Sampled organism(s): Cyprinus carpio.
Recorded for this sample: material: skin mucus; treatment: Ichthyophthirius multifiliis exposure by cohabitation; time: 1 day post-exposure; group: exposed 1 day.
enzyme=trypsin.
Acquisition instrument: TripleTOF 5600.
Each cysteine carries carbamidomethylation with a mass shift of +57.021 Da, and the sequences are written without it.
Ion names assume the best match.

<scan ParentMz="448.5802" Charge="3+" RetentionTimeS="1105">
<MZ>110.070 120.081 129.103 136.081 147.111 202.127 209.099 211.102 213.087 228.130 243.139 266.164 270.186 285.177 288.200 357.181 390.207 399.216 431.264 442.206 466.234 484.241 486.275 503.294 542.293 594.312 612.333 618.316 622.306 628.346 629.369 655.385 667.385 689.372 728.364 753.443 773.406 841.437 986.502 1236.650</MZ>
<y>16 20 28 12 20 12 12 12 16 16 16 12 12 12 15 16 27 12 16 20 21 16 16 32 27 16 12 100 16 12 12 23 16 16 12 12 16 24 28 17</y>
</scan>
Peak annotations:
390.207,y3
503.294,y4
618.316,y5
542.293,b5
655.385,b6
841.437,b8
486.275,y4-NH3
Best match: KVEGQLADLQSR - 90%
Formula: C56H98N18O20
Calculated monoisotopic mass: 1342.7205 Da
Error: -1.3 ppm
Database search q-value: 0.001
Measured neutral mass: 1342.719 Da